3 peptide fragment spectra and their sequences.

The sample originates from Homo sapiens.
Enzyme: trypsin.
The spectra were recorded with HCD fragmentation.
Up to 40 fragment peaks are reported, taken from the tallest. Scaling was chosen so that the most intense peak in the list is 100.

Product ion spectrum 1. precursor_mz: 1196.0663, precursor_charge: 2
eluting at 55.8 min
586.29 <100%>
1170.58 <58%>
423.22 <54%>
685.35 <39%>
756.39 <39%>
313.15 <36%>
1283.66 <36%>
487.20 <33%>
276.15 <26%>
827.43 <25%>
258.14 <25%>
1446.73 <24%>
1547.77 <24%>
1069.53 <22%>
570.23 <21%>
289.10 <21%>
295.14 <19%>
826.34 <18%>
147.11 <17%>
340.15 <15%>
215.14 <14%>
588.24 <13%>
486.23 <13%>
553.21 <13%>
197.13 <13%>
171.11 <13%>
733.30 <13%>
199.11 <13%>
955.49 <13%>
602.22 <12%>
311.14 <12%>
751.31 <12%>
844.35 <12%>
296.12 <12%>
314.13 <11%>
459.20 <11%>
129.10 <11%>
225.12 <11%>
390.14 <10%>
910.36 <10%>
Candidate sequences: {"(carb)-ELDPTNMTYITNQAAVYFEK": "confident, 99%"}
Marked peaks:
- 586.29: y4+
- 1170.58: y10+
- 423.22: y3+
- 685.35: y5+
- 756.39: y6+
- 313.15: PTN internal
- 1283.66: y11+
- 276.15: y2+
- 827.43: y7+
- 258.14: a2+
- 1446.73: y12+
- 1547.77: y13+
- 1069.53: y9+
- 295.14: PTN-H2O internal
- 826.34: b7-H2O+
- 147.11: y1+
- 215.14: IT internal
- 197.13: IT-H2O internal
- 171.11: AV internal
- 199.11: PT internal
- 955.49: y8+
- 311.14: YF internal
- 844.35: b7+
- 296.12: DPT-H2O internal
- 314.13: DPT internal
- 129.10: y1-H2O+

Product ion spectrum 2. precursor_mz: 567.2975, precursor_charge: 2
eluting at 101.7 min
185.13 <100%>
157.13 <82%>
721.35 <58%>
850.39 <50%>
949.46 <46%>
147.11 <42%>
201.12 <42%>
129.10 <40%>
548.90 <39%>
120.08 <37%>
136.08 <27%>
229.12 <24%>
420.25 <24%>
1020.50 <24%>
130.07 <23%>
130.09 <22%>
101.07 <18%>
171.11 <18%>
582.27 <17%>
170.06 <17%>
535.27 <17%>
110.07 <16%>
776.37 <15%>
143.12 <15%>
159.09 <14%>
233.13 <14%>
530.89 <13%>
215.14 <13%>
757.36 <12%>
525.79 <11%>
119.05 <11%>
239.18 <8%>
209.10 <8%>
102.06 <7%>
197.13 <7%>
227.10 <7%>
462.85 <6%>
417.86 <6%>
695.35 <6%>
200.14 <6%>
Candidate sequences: {"LAVEWDSSVK": "confident, 99%"}
Marked peaks:
- 185.13: b2+
- 157.13: a2+
- 721.35: y6+
- 850.39: y7+
- 949.46: y8+
- 147.11: y1+
- 201.12: VE-CO internal
- 129.10: y1-H2O+
- 229.12: VE internal
- 420.25: y4+
- 1020.50: y9+
- 130.09: y1-NH3+
- 171.11: AV internal
- 535.27: y5+
- 143.12: AV-CO internal
- 159.09: immonium W
- 102.06: immonium E

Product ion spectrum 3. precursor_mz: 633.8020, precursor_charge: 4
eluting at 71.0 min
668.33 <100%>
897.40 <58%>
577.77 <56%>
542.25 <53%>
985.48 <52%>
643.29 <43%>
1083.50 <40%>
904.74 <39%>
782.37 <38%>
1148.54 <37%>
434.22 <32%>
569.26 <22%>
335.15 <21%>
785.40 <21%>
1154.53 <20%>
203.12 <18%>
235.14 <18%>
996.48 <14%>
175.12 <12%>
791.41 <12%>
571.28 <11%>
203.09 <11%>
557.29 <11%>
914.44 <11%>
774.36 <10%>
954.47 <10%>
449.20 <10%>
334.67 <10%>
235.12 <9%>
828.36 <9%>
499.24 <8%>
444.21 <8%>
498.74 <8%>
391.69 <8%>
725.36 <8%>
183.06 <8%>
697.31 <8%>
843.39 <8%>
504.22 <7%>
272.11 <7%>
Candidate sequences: {"AN(deam)KEILDEAYVMASVDNPHVC(cam)R": "confident, 99%"}
Marked peaks:
- 668.33: y5+
- 897.40: y7+
- 577.77: y10++
- 542.25: y9++
- 985.48: b9+
- 643.29: y11++
- 1083.50: y9+
- 782.37: y6+
- 1148.54: b10+
- 434.22: y3+
- 569.26: y10-NH3++
- 335.15: y2+
- 785.40: b7+
- 1154.53: y10+
- 996.48: y8+
- 175.12: y1+
- 571.28: y4+
- 203.09: MA internal
- 557.29: b5+
- 914.44: b8+
- 774.36: y13++
- 449.20: y7++
- 334.67: y5++
- 235.12: PH internal
- 499.24: y8++ iso1
- 444.21: b4+
- 498.74: y8++
- 391.69: y6++
- 725.36: b13++